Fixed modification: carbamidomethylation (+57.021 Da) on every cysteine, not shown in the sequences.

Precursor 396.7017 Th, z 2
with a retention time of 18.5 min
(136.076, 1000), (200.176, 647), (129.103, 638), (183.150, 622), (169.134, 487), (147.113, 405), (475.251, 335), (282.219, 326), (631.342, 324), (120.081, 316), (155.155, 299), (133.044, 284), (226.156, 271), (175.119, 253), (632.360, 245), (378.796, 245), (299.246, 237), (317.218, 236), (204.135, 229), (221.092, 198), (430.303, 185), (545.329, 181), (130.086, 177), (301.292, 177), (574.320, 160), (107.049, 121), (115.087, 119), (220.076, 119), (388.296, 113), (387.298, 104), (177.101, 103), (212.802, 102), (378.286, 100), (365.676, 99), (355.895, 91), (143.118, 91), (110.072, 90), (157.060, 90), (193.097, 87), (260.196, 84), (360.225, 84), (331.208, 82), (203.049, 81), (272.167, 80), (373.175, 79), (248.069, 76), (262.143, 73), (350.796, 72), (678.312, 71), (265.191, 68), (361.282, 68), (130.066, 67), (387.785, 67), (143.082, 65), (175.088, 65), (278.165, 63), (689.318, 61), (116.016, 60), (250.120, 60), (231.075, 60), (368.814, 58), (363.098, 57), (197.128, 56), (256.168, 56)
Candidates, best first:
* CSDLGLK	0.99
Matched intensity: 23%
Backbone bonds with an ion: 6 of 6
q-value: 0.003
Fragment matches:
(136.076, 1000) unknown, (200.176, 647) unknown, (129.103, 638) y1-H2O, (183.150, 622) unknown, (169.134, 487) unknown, (147.113, 405) y1, (475.251, 335) unknown, (282.219, 326) unknown, (631.342, 324) unknown, (120.081, 316) unknown, (155.155, 299) unknown, (133.044, 284) a1, (226.156, 271) unknown, (175.119, 253) unknown, (632.360, 245) y6, (378.796, 245) unknown, (299.246, 237) unknown, (317.218, 236) y3, (204.135, 229) unknown, (221.092, 198) unknown, (430.303, 185) y4, (545.329, 181) y5, (130.086, 177) y1-NH3, (301.292, 177) unknown, (574.320, 160) unknown, (107.049, 121) unknown, (115.087, 119) unknown, (220.076, 119) a2, (388.296, 113) unknown, (387.298, 104) unknown, (177.101, 103) unknown, (212.802, 102) unknown, (378.286, 100) unknown, (365.676, 99) unknown, (355.895, 91) unknown, (143.118, 91) unknown, (110.072, 90) unknown, (157.060, 90) unknown, (193.097, 87) unknown, (260.196, 84) y2, (360.225, 84) unknown, (331.208, 82) unknown, (203.049, 81) unknown, (272.167, 80) unknown, (373.175, 79) unknown, (248.069, 76) b2, (262.143, 73) unknown, (350.796, 72) unknown, (678.312, 71) unknown, (265.191, 68) unknown, (361.282, 68) unknown, (130.066, 67) unknown, (387.785, 67) unknown, (143.082, 65) unknown, (175.088, 65) unknown, (278.165, 63) unknown, (689.318, 61) unknown, (116.016, 60) unknown, (250.120, 60) unknown, (231.075, 60) unknown, (368.814, 58) unknown, (363.098, 57) b3, (197.128, 56) unknown, (256.168, 56) unknown

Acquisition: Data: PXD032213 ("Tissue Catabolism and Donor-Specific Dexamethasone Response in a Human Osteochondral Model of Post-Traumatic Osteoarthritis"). This sample is of Homo sapiens origin. Sample conditions: material: articular cartilage; clinical group: normal (Collins grade 0-1); treatment: no treatment; time: 21 days culture; medium: low-glucose phenol red-free DMEM. Digestion: trypsin. Which instrument and fragmentation? Q Exactive HF-X and HCD.